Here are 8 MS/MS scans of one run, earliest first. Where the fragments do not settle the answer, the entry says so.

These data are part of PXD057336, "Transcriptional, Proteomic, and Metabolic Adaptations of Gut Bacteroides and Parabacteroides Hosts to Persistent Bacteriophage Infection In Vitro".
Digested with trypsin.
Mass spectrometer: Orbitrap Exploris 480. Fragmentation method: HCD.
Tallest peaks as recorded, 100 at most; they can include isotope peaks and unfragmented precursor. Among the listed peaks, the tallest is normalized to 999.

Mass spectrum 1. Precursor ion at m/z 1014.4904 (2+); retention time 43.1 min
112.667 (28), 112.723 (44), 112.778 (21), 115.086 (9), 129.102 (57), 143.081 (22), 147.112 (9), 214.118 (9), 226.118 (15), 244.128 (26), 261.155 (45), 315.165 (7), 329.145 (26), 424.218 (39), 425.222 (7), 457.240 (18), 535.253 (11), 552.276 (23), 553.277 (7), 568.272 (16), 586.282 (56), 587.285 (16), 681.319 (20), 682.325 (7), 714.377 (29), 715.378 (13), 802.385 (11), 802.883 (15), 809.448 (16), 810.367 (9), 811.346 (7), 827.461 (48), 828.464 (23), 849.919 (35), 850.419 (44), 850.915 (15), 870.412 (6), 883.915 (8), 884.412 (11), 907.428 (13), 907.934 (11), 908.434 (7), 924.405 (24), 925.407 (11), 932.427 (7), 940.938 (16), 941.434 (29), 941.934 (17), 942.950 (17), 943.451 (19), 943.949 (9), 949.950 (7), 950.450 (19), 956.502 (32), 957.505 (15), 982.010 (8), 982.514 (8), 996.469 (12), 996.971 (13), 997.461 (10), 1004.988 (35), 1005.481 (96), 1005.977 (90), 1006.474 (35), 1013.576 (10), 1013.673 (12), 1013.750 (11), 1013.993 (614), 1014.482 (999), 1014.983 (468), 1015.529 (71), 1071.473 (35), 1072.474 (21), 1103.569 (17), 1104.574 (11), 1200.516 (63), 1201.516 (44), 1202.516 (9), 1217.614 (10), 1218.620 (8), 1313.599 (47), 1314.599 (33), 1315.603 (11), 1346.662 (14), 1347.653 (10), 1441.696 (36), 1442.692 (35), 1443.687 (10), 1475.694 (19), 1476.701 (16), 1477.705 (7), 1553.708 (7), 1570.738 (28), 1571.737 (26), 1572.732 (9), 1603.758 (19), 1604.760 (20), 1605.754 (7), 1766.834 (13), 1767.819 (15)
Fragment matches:
115.086 → a2
129.102 → y1-H2O
143.081 → b2
147.112 → y1
214.118 → b3
244.128 → y2-NH3
261.155 → y2
315.165 → int. ADK
329.145 → b4
424.218 → y3
425.222 → y3 M+1
457.240 → b5
535.253 → y4-NH3
552.276 → y4
553.277 → y4 M+1
568.272 → b6-H2O
586.282 → b6
587.285 → b6 M+1
681.319 → y5
682.325 → y5 M+1
714.377 → b7
715.378 → b7 M+1
802.385 → b14²⁺
802.883 → b14²⁺ M+1
809.448 → b8-H2O
810.367 → y6
827.461 → b8
828.464 → b8 M+1
849.919 → y13²⁺
850.419 → y13²⁺ M+1
850.915 → y13²⁺ M+2
883.915 → b15²⁺
884.412 → b15²⁺ M+1
907.428 → y14²⁺
907.934 → y14²⁺ M+1
908.434 → y14²⁺ M+2
924.405 → y7
925.407 → y7 M+1
932.427 → b16-NH3²⁺
940.938 → b16²⁺
941.434 → b16²⁺ M+1
941.934 → b16²⁺ M+2
942.950 → y15²⁺
943.451 → y15²⁺ M+1
943.949 → y15²⁺ M+2
956.502 → b9
957.505 → b9 M+1
1004.988 → prec-H2O²⁺
1005.481 → prec-NH3²⁺
1005.977 → prec-NH3²⁺ M+1
1006.474 → prec-NH3²⁺ M+2
1013.993 → prec²⁺
1071.473 → y8
1072.474 → y8 M+1
1103.569 → b10
1104.574 → b10 M+1
1200.516 → y9
1201.516 → y9 M+1
1202.516 → y9 M+2
1217.614 → b11
1218.620 → b11 M+1
1313.599 → y10
1314.599 → y10 M+1
1315.603 → y10 M+2
1346.662 → b12
1347.653 → b12 M+1
1441.696 → y11
1442.692 → y11 M+1
1443.687 → y11 M+2
1475.694 → b13
1476.701 → b13 M+1
1477.705 → b13 M+2
1553.708 → y12-NH3
1570.738 → y12
1571.737 → y12 M+1
1572.732 → y12 M+2
1603.758 → b14
1604.760 → b14 M+1
1605.754 → b14 M+2
1766.834 → b15
Proposed sequence: AAADKEKIEFNEEQYNK as its M+1 isotope
How sure: 99%
Next best: none found
PTMs: none
Elemental formula: C88H135N23O32
Calculated monoisotopic mass: 2025.9643 Da
Bonds covered: 15 of 16
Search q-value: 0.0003

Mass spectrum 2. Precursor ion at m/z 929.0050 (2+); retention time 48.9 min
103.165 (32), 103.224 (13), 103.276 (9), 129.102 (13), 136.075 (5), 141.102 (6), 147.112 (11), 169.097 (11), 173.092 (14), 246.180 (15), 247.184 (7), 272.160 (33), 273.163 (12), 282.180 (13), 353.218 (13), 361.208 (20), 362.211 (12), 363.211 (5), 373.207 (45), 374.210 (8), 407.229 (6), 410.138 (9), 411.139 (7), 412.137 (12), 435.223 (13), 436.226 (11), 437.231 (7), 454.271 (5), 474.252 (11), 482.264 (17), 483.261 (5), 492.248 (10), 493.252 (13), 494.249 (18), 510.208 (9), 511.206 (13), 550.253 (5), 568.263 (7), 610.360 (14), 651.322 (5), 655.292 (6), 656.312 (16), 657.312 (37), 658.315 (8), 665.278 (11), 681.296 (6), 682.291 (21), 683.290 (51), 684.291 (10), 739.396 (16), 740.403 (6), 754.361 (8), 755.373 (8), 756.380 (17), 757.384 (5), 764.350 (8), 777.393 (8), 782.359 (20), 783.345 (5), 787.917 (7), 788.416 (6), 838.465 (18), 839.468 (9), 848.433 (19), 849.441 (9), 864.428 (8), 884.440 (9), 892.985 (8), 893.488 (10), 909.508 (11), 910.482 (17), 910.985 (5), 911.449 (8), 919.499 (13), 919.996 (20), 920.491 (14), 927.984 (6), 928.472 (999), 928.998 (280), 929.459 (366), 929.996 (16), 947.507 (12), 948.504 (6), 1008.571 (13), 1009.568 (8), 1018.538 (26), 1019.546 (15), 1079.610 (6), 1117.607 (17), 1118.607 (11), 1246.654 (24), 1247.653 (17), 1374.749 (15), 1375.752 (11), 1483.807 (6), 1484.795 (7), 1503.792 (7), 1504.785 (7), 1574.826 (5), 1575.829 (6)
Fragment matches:
129.102 → y1-H2O
141.102 → a2
147.112 → y1
169.097 → b2
173.092 → int. AT
272.160 → int. VAT
273.163 → int. VAT M+1
282.180 → b3
353.218 → b4
373.207 → y3
374.210 → y3 M+1
474.252 → y4
482.264 → b5
610.360 → b6
739.396 → b7
740.403 → b7 M+1
777.393 → y7
787.917 → y15²⁺
788.416 → y15²⁺ M+1
838.465 → b8
839.468 → b8 M+1
848.433 → y8
849.441 → y8 M+1
892.985 → y17²⁺
893.488 → y17²⁺ M+1
909.508 → b9
919.499 → prec-H2O²⁺
919.996 → prec-NH3²⁺
920.491 → prec-NH3²⁺ M+1
947.507 → y9
948.504 → y9 M+1
1008.571 → b10
1009.568 → b10 M+1
1018.538 → y10
1019.546 → y10 M+1
1079.610 → b11
1117.607 → y11
1118.607 → y11 M+1
1246.654 → y12
1247.653 → y12 M+1
1374.749 → y13
1375.752 → y13 M+1
1483.807 → b15
1503.792 → y14
1504.785 → y14 M+1
1574.826 → y15
1575.829 → y15 M+1
Proposed sequence: APIAEKEVAVATTTTPEK as its M+1 isotope
How sure: 99%
Next best: none found
PTMs: none
Elemental formula: C81H138N20O29
Calculated monoisotopic mass: 1854.9939 Da
Bonds covered: 14 of 17
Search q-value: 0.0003
Protein match: Transcription termination factor Rho (rho, A0AAQ0RRM6)

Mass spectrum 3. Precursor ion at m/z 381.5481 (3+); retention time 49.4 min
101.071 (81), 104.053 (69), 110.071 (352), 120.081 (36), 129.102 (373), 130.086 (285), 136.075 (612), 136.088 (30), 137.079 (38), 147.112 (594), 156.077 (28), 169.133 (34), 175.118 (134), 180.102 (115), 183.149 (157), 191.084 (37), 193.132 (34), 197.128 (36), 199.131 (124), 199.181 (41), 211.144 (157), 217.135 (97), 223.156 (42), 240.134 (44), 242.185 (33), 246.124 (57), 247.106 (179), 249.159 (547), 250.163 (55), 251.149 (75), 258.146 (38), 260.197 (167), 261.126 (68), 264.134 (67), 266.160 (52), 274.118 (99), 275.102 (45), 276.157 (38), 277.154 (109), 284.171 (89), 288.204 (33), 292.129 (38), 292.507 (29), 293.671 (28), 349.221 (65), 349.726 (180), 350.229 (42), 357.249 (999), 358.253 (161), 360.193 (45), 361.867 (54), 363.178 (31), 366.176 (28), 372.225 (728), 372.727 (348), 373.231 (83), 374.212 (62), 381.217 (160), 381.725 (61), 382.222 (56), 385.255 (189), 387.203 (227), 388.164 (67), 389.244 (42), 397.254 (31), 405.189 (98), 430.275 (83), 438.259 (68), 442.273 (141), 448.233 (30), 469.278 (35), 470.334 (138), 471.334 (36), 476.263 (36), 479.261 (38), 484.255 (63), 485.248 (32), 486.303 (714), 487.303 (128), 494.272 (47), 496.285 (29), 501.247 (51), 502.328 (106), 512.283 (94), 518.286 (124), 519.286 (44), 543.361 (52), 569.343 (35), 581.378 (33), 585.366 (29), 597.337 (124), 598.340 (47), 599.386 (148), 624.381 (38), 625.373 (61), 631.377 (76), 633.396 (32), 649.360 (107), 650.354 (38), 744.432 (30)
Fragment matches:
110.071 → immonium H
129.102 → y1-H2O
130.086 → y1-NH3
147.112 → y1
199.131 → y3²⁺
240.134 → a3
266.160 → y2-H2O
284.171 → y2
292.507 → y7³⁺
388.164 → b4-NH3
397.254 → y3
405.189 → b4
438.259 → y7²⁺
494.272 → y4-H2O
501.247 → b5-NH3
512.283 → y4
625.373 → y5
Proposed sequence: N(-17.03)GIHIIDLHK
How sure: 70%
Next best: none found

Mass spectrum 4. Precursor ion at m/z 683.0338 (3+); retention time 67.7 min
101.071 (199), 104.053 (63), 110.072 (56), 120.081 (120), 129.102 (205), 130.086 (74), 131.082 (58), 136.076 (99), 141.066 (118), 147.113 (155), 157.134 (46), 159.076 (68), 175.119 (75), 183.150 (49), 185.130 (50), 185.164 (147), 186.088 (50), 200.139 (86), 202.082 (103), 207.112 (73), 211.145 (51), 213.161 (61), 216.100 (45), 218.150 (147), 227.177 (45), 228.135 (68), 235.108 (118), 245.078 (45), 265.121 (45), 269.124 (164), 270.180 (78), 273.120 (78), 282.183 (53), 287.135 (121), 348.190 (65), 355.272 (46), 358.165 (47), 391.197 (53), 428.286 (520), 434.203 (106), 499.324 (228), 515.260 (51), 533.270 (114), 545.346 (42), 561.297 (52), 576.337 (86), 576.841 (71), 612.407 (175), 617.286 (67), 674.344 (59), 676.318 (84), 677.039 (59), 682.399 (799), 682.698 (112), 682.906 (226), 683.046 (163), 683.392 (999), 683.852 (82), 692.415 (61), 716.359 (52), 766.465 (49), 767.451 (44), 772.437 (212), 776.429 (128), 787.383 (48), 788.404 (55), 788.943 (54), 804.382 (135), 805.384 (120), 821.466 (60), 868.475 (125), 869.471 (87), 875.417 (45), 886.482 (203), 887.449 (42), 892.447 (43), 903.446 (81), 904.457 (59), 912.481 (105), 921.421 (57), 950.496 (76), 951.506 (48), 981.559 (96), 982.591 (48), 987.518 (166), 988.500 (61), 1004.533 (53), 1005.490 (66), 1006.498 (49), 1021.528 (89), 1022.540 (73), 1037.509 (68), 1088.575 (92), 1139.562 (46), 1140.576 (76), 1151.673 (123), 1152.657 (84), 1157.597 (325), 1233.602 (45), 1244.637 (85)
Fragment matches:
120.081 → immonium F
129.102 → y1-H2O
130.086 → y1-NH3
147.113 → y1
245.078 → b2
358.165 → b3
545.346 → y5
677.039 → prec-NH3³⁺
692.415 → y6
821.466 → y7
892.447 → b17-NH3²⁺
912.481 → b9
950.496 → y8
951.506 → y8 M+1
1021.528 → y9
1022.540 → y9 M+1
Proposed sequence: EDLLKGNAAIAEEFGKNVK as its M+1 isotope
How sure: 90%
Next best: none found
PTMs: none
Elemental formula: C90H148N24O30
Calculated monoisotopic mass: 2045.0793 Da
Bonds covered: 9 of 18
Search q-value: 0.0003

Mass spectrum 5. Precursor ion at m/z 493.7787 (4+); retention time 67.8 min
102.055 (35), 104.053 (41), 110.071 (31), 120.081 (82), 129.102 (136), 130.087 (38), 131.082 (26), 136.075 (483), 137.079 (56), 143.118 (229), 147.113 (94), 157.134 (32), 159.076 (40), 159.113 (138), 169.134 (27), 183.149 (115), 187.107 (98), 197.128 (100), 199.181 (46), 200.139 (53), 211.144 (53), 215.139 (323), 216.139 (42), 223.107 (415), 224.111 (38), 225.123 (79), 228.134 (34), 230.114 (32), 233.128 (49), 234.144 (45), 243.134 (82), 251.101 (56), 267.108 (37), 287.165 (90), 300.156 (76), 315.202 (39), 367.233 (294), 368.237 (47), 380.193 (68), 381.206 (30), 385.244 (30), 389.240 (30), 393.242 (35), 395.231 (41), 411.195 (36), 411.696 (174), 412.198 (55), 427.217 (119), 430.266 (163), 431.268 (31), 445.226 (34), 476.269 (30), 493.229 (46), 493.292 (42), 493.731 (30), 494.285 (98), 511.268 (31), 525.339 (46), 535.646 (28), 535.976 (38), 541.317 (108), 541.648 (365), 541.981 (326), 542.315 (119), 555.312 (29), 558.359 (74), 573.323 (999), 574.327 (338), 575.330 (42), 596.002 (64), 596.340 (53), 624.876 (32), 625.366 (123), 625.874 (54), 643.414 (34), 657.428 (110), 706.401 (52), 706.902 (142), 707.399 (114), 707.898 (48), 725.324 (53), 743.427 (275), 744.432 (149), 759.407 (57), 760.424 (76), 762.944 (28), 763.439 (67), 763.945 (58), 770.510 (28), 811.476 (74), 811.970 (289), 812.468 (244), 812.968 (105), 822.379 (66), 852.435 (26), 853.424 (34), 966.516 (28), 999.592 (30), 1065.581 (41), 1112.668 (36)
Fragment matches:
110.071 → immonium H
129.102 → y1-H2O
130.087 → y1-NH3
136.075 → immonium Y
137.079 → immonium Y M+1
147.113 → y1
159.113 → a2
187.107 → b2
234.144 → y2
315.202 → y3-H2O
430.266 → y4
431.268 → y4 M+1
511.268 → int. PIYH
541.648 → y14³⁺
541.981 → y14³⁺ M+1
542.315 → y14³⁺ M+2
558.359 → y5
596.002 → y15³⁺
596.340 → y15³⁺ M+1
625.366 → y11²⁺
657.428 → y6
706.902 → y12²⁺
707.399 → y12²⁺ M+1
707.898 → y12²⁺ M+2
763.439 → y13²⁺
763.945 → y13²⁺ M+1
770.510 → y7
811.970 → y14²⁺
812.468 → y14²⁺ M+1
812.968 → y14²⁺ M+2
999.592 → y9
1112.668 → y10
Proposed sequence: VSYPIYHIN(+0.98)NIVKPVSK
How sure: 55%
Next best: VSYPIYHINN(+0.98)IVKPVSK - 40%
Protein match: Phosphoenolpyruvate carboxykinase (ATP) (pckA, A0A6N2V4I3)

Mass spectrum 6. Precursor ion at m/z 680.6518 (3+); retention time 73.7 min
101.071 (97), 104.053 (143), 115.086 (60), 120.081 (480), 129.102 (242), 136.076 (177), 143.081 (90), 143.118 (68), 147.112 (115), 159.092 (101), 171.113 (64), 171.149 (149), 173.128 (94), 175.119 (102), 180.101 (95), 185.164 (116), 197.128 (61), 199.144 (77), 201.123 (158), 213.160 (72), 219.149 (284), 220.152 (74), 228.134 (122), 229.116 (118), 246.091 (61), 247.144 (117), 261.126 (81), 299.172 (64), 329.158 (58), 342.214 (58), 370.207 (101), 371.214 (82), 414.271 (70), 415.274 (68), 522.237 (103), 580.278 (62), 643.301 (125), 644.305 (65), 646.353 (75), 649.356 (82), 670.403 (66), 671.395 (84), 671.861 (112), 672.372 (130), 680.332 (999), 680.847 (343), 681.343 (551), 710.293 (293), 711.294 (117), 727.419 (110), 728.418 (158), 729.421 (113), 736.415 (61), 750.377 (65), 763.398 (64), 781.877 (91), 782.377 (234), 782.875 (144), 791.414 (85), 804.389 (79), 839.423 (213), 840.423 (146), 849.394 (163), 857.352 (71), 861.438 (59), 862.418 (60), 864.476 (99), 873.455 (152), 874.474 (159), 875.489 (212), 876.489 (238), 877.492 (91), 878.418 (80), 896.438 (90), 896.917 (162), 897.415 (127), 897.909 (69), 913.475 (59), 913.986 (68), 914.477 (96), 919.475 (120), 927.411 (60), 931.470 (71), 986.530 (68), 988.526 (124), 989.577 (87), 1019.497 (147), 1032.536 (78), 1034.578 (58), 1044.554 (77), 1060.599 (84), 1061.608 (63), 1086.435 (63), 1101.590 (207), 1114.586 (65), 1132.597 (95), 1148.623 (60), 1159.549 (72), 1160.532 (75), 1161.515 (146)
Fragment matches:
104.053 → immonium M
120.081 → immonium F
175.119 → y1
522.237 → y4
643.301 → b6
644.305 → b6 M+1
710.293 → y6
711.294 → y6 M+1
839.423 → b8
840.423 → b8 M+1
857.352 → y7
1086.435 → y9
Proposed sequence: KPSNDTPVLDNFGMDMTR as its M+2 isotope
How sure: 98%
Next best: none found
PTMs: none
Elemental formula: C85H136N24O30S2
Calculated monoisotopic mass: 2036.9296 Da
Bonds covered: 7 of 17
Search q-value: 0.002

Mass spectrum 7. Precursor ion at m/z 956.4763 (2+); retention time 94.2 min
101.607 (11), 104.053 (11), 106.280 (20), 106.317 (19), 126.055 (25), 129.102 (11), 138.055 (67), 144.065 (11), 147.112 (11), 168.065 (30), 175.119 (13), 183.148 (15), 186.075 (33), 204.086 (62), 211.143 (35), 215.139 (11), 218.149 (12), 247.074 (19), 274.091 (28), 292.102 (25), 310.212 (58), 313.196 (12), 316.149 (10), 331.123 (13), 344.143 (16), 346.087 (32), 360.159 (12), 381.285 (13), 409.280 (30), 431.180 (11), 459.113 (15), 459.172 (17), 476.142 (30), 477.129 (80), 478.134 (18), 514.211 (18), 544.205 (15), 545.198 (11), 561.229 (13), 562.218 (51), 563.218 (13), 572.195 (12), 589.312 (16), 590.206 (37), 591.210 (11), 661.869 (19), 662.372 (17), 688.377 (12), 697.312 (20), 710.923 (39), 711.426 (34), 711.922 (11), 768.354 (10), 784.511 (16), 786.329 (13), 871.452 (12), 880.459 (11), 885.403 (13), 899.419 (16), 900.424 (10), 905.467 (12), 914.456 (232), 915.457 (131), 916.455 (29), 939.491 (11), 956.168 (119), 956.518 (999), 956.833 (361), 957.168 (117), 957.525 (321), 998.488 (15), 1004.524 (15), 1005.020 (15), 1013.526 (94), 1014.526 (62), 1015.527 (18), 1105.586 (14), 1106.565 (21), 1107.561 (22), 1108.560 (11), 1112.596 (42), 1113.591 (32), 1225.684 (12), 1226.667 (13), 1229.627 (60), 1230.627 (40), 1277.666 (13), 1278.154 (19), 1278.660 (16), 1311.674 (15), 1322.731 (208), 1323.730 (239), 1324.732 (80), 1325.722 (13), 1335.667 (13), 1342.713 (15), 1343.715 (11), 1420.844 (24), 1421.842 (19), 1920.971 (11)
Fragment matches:
104.053 → immonium M
129.102 → y1-H2O
147.112 → y1
218.149 → y2
247.074 → b2
310.212 → int. PLV
316.149 → y3-NH3
344.143 → int. N(+0.98)DI
346.087 → int. DN(+0.98)D
409.280 → int. PLVV
459.113 → b4-H2O
459.172 → int. DN(+0.98)DI
477.129 → b4
478.134 → b4 M+1
562.218 → a5
563.218 → a5 M+1
572.195 → b5-H2O
590.206 → b5
591.210 → b5 M+1
661.869 → y13²⁺
662.372 → y13²⁺ M+1
899.419 → b8
900.424 → b8 M+1
914.456 → y9
915.457 → y9 M+1
916.455 → y9 M+2
998.488 → b9
1013.526 → y10
1014.526 → y10 M+1
1015.527 → y10 M+2
1112.596 → y11
1113.591 → y11 M+1
1225.684 → y12
1322.731 → y13
1323.730 → y13 M+1
1324.732 → y13 M+2
Proposed sequence: MDN(+0.98)DIPLVVPEVNAADAK
How sure: 95%
Next best: none found
PTMs: deamidation on N3
Elemental formula: C82H134N20O30S
Calculated monoisotopic mass: 1910.9295 Da
Mass error: +4.4 ppm
Bonds covered: 9 of 17
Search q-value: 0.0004
Protein match: Aspartate-semialdehyde dehydrogenase (asd, A0A6N2X5W9)

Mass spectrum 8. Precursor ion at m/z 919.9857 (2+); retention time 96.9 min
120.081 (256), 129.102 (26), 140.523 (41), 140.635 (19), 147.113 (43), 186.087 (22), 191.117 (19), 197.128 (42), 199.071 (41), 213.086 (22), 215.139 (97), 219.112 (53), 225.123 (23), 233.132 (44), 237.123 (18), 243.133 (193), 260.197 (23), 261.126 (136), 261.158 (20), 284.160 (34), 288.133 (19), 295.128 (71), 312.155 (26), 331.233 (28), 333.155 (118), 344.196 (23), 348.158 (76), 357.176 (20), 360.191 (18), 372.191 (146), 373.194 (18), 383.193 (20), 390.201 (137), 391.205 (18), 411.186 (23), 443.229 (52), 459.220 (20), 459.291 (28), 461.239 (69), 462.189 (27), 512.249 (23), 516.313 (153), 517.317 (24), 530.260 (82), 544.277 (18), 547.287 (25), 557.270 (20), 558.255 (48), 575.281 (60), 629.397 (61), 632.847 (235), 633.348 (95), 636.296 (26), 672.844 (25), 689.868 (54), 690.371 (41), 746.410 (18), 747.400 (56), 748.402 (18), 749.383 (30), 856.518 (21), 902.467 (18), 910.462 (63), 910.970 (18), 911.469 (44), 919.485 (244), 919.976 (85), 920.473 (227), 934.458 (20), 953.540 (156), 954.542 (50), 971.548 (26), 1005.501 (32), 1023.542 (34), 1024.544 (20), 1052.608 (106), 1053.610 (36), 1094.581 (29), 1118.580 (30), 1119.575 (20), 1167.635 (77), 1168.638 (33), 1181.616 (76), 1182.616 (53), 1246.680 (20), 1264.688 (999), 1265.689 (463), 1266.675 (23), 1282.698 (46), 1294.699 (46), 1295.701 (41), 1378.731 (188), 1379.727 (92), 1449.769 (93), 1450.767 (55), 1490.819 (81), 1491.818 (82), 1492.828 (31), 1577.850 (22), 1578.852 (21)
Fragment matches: nothing assigned
Proposed sequence: no confident match